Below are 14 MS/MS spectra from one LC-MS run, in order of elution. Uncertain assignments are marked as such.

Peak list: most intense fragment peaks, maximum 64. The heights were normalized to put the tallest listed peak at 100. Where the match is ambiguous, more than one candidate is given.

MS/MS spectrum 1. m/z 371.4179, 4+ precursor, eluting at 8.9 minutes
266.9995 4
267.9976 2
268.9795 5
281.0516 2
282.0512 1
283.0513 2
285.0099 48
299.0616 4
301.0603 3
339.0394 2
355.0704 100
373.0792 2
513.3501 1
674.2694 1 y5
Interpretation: KM[+15.9949]M[+15.9949]TATLSC[+57.0215]DHR (low, 60%)
Observed mass: 1481.642 Da

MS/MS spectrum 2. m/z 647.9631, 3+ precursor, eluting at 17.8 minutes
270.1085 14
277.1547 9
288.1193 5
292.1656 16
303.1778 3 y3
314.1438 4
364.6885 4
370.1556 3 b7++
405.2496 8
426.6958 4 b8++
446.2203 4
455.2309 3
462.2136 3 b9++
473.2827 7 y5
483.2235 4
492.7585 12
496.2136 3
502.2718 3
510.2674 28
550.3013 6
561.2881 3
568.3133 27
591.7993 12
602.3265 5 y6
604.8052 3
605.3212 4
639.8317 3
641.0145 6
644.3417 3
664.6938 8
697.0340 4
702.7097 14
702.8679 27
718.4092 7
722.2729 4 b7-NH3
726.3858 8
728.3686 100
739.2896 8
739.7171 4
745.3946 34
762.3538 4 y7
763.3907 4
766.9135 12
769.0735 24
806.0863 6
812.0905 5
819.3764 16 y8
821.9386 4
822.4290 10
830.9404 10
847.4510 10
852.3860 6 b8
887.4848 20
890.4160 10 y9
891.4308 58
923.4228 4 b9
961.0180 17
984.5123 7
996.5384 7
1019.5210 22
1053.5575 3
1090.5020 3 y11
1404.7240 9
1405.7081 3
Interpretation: QHGSEEALAEAGC[+57.0215]EGLAGR (high, 90%)
Observed mass: 1940.867 Da
Probably co-isolated: GTEAGANAFIQKPVSHHELTETVR, charge 4, m/z 648.83; its peaks: b3 288.1193, y5 605.3212, y6 718.4092, y7 847.4510, y8 984.5123, y12 1404.7240

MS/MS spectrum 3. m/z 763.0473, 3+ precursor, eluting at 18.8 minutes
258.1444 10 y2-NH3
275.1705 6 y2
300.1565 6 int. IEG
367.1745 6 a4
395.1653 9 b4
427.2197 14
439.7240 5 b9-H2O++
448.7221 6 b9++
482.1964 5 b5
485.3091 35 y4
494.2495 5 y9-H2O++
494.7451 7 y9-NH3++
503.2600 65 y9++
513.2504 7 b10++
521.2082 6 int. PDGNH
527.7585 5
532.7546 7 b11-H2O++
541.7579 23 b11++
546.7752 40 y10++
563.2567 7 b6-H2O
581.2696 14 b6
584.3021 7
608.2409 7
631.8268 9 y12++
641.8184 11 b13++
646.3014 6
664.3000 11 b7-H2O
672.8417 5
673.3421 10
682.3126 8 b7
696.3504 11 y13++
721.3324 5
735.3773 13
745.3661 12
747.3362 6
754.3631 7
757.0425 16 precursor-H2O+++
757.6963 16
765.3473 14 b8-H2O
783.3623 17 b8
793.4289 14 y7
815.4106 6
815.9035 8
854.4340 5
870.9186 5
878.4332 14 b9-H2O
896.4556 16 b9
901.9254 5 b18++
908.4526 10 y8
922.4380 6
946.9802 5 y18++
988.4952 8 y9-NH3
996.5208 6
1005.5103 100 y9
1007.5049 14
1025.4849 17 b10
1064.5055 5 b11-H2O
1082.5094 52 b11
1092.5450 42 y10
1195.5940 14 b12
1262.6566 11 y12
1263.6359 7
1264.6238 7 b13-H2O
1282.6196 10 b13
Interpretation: AEGHSVTTIEGLSPDGNHPLQK (very high, 99%)
Observed mass: 2286.120 Da

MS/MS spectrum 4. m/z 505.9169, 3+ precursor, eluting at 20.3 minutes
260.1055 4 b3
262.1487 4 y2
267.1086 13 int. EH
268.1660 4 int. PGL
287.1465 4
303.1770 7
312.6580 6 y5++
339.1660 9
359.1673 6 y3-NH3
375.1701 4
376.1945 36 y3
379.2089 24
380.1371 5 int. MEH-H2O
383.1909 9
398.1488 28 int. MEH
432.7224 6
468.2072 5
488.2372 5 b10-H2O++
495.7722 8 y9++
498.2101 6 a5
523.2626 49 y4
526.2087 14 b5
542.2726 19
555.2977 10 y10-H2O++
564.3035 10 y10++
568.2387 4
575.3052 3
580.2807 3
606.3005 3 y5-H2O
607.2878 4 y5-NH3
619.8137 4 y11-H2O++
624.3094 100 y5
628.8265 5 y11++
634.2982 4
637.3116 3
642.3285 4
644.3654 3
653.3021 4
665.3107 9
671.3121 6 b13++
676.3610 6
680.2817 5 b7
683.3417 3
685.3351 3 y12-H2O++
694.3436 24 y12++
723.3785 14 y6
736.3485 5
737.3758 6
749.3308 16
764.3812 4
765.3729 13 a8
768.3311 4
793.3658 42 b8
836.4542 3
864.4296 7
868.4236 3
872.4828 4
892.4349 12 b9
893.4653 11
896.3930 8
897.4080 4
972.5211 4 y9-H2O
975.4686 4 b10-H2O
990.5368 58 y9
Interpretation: GAMEHPGLVTFNSR (very high, 99%)
Observed mass: 1514.729 Da

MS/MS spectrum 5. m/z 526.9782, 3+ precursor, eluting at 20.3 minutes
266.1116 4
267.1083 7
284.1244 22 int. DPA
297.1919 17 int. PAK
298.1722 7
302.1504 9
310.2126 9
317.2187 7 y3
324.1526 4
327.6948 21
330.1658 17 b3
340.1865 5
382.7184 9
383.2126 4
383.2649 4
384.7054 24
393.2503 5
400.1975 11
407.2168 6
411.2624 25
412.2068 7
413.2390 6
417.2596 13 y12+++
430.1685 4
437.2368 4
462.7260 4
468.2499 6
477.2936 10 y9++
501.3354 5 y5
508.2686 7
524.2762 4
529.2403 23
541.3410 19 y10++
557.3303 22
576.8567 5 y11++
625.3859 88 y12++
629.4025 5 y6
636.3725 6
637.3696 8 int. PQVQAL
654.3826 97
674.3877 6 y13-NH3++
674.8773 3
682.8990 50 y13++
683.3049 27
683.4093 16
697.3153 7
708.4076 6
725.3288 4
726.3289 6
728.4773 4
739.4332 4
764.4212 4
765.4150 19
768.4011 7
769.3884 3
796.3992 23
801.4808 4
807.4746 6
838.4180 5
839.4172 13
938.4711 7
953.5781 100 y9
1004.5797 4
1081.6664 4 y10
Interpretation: TLDPAKPQVQALAVK (very high, 99%)
Observed mass: 1577.913 Da

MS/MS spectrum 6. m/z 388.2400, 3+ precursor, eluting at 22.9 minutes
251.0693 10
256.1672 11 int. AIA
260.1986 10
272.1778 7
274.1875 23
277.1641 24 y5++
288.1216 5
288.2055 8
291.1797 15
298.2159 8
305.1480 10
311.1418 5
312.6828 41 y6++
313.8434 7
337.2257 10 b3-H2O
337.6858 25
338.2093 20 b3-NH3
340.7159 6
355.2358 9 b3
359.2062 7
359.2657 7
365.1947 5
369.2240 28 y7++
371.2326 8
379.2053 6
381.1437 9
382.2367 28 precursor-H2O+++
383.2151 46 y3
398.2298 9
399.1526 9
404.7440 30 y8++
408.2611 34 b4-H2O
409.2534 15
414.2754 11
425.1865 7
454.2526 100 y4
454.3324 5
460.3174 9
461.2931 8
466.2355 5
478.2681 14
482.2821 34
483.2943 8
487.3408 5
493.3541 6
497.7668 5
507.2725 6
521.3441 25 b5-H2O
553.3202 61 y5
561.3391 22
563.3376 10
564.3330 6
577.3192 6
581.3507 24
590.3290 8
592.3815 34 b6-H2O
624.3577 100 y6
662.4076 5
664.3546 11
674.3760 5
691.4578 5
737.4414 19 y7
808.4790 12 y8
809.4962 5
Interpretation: QLLAIAVAHAR (very high, 99%)
Observed mass: 1161.698 Da

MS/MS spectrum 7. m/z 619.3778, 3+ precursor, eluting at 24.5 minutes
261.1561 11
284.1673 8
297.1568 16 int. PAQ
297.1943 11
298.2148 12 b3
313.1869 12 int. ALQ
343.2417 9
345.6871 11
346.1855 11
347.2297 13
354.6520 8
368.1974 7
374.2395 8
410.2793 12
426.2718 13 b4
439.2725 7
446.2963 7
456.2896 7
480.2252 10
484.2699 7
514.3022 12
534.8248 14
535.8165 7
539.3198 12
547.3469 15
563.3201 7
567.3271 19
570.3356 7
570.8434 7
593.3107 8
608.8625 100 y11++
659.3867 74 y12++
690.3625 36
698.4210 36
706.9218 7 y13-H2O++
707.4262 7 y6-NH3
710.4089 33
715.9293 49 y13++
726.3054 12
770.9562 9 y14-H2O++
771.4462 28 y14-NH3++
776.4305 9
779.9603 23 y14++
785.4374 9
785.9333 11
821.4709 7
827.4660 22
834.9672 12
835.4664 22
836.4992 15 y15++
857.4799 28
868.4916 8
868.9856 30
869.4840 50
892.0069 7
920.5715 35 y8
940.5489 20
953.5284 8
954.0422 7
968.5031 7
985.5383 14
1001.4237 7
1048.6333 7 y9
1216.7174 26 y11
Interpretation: LALQLTPAQPVRPQPVK (high, 90%)
Observed mass: 1855.112 Da
Probably co-isolated: KAPAAQPAPGVRPEPTVLPLSSMR, charge 4, m/z 618.35; its peaks: b3 297.1943, y4 480.2252, b6 567.3271, y5 593.3107, y6 690.3625

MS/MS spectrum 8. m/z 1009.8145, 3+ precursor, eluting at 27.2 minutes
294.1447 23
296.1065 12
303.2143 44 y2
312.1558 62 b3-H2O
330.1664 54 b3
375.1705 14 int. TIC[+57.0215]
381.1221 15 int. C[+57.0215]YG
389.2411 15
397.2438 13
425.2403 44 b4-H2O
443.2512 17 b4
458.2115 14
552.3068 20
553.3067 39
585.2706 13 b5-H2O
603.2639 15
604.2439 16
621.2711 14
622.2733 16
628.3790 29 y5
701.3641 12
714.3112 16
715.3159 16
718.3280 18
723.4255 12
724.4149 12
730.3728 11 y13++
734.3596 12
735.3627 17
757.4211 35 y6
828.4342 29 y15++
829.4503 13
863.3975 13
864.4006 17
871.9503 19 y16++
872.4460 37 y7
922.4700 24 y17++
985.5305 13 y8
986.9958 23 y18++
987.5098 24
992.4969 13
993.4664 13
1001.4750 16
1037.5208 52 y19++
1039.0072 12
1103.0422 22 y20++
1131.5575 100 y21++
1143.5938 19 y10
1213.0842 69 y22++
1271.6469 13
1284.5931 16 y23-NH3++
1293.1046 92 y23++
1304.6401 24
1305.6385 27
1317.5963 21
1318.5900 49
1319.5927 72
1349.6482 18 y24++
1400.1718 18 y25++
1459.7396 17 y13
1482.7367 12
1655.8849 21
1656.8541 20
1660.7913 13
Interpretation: EVTIC[+57.0215]YGMTETSPVSTQSALDEPLDKR (very high, 99%)
Observed mass: 3026.422 Da

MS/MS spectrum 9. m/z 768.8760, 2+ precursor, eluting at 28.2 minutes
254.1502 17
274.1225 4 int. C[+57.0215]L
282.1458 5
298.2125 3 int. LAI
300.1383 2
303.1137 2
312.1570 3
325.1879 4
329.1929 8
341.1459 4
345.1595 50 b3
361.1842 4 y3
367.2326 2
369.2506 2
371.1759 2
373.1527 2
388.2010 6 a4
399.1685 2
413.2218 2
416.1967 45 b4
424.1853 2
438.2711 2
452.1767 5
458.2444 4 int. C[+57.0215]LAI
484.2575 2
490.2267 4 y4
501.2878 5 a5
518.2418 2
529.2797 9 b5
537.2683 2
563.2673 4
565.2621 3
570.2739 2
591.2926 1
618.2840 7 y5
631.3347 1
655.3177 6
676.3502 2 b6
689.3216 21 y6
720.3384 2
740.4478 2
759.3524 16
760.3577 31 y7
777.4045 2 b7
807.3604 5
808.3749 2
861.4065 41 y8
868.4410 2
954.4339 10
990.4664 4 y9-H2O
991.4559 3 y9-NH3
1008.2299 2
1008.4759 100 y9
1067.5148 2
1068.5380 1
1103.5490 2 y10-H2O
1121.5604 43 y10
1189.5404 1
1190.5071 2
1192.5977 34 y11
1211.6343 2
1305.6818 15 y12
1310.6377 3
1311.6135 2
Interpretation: AC[+57.0215]LAIFTAAQEDAR (very high, 99%)
Observed mass: 1535.737 Da
Probably co-isolated: QPDQIFSEFDGPR, charge 2, m/z 768.36; its peaks: y3 329.1929, b3 341.1459, y5 591.2926, y7 807.3604, y8 954.4339, y9 1067.5148

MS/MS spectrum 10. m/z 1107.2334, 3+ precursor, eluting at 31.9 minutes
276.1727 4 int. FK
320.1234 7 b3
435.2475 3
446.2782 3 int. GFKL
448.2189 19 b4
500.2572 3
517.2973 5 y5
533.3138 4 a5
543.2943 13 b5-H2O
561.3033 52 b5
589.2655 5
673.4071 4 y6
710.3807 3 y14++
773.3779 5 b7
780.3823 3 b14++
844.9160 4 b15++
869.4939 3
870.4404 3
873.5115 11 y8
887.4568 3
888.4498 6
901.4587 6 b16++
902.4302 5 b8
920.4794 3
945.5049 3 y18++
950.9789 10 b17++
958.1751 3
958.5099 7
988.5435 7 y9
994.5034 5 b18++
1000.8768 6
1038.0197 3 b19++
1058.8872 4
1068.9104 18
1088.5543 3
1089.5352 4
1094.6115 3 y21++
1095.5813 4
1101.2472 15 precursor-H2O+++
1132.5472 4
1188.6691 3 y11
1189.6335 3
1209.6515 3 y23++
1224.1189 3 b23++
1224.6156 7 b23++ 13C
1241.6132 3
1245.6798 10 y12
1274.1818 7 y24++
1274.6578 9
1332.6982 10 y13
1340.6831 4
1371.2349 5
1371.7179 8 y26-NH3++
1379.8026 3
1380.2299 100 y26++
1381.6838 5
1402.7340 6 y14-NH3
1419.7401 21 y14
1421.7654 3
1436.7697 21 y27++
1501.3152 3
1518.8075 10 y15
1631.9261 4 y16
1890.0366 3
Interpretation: DGFKLPDETEGKIEELVSSGSIDSIRPTATK (very high, 99%)
Observed mass: 3318.678 Da

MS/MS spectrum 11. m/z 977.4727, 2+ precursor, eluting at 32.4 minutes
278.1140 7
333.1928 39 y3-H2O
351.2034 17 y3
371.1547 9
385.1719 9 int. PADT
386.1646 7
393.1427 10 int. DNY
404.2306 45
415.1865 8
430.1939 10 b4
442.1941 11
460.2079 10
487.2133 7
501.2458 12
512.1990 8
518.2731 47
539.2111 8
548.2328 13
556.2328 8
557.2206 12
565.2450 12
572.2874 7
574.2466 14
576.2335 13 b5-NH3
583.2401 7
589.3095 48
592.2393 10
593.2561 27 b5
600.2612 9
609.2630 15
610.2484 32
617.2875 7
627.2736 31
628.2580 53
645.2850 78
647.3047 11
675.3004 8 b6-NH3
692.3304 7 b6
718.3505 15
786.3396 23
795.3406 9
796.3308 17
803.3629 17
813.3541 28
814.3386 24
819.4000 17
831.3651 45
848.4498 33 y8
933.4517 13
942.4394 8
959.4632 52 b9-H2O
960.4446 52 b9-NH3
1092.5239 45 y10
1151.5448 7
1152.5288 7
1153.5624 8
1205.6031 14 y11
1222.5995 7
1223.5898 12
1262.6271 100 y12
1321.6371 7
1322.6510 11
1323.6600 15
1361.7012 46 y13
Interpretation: SLDNYVGIDEPADTIFGK (high, 90%)
Observed mass: 1952.931 Da

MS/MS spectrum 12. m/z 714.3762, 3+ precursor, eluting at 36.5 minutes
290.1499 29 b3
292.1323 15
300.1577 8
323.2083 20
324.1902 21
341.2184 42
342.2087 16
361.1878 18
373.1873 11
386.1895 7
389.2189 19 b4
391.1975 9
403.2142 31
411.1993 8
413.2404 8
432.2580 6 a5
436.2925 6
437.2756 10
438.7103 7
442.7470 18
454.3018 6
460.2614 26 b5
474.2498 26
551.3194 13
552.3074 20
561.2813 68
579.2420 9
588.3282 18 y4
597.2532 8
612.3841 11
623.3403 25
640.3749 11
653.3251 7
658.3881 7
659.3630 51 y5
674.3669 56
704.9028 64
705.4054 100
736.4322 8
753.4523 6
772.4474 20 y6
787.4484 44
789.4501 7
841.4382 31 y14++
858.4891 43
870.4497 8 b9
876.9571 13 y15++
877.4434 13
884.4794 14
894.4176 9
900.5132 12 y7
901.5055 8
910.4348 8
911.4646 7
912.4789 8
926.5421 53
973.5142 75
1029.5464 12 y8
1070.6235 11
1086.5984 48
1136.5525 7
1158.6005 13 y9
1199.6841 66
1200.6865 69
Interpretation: AAFVAPQGQLEEQIAQVWR (very high, 99%)
Observed mass: 2140.107 Da

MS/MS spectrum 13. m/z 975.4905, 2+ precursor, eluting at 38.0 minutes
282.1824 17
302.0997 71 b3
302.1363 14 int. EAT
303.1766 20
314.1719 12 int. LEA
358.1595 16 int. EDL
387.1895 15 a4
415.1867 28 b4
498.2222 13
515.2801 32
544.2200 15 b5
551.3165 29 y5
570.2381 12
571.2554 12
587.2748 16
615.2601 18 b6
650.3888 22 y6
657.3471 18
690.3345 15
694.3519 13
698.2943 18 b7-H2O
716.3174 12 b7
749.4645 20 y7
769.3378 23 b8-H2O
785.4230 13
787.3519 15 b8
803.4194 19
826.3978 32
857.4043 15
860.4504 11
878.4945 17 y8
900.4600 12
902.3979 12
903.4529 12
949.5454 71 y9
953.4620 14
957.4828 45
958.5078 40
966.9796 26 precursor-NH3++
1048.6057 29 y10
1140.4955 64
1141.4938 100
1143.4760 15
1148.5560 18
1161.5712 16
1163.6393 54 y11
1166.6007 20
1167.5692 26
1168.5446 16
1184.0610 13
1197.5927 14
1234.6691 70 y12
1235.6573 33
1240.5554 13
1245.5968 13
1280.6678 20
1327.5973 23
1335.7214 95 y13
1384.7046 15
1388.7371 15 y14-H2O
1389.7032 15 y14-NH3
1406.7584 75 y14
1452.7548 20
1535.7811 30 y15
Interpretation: GEDLEATADVAEVVSFAVK (very high, 99%)
Observed mass: 1948.966 Da

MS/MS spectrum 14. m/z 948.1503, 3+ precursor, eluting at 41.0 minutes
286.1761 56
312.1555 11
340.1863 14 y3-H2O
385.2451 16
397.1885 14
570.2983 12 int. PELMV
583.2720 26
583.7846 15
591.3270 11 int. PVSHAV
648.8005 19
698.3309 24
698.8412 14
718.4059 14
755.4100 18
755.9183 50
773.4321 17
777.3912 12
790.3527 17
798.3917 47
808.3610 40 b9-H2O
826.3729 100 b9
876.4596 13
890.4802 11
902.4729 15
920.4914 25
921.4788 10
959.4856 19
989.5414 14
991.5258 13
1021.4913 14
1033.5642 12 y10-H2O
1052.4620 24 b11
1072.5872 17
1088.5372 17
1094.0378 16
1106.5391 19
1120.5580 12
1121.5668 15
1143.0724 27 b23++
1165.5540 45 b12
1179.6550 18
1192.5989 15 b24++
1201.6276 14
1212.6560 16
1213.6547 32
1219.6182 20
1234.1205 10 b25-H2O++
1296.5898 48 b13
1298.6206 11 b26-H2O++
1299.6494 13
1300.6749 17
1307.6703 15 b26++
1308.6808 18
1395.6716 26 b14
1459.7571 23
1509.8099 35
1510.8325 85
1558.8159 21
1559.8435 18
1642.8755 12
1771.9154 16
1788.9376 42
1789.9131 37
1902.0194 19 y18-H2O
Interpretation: FGGYTSGGVPELMVIDAPVSHAVVTEIP (high, 90%)
Observed mass: 2841.429 Da

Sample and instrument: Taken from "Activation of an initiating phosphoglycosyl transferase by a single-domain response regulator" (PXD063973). Species sampled: Myxococcus xanthus DK 1622. Protease for the digest: trypsin. Tandem mass spectra were obtained on Orbitrap Exploris 480 by means of HCD fragmentation.